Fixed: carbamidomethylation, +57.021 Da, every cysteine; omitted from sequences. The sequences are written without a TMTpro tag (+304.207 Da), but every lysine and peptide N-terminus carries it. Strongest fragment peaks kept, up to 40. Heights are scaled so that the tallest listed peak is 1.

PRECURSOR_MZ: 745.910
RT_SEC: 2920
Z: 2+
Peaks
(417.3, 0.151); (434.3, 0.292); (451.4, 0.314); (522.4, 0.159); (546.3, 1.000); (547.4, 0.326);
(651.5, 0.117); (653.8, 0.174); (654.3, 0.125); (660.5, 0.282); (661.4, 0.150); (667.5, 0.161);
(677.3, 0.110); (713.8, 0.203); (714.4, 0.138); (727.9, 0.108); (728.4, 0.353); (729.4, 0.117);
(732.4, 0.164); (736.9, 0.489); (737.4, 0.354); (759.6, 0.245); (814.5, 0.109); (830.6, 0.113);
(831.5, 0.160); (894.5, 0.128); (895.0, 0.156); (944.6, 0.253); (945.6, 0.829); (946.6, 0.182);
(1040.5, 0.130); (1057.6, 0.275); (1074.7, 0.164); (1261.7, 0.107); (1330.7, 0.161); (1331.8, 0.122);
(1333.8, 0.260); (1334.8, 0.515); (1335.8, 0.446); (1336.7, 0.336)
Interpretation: EILVADEQNR, probability 99%
Modified residues: only the fixed ones
Bonds covered: 7 of 9
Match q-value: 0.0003
Species: Homo sapiens
Measured neutral mass: 1489.805 Da
Residues the ladder does not order: Q8-R10
Annotated peaks:
y3 417.3
y4 546.3
y5 661.4
y6 732.4
y7 831.5
y8 944.6
y9 1057.6
b1 434.3
b3 660.5
b4 759.6
b5 830.6
b6 945.6
b7 1074.7
y6-H2O 714.4
y7-NH3 814.5
precursor-H2O++ 736.9
b6 13C 946.6

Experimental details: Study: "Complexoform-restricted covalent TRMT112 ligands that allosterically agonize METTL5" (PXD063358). The sample was prepared from Homo sapiens. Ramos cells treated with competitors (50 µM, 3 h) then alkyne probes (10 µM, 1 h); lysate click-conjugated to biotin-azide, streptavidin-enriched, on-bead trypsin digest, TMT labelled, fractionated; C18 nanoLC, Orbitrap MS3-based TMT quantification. Conditions of this sample: strain: Ramos; material: cells; extract: streptavidin enrichment of probe-labelled proteins (protein-directed ABPP); method: TMT multiplex, MS3, Orbitrap; multiplexed conditions: DMSO or competitors FWG-1A, FWG-1B, FWG-2A, FWG-2B (50 µM, 3 h) followed by alkyne probes FWG-3A, FWG-3B, FWG-4A, FWG-4B (10 µM, 1 h); fraction: 03. Digestion protease: trypsin. Peptide fragmentation: CID. MS2 resolution: low (0.5 m/z tolerance).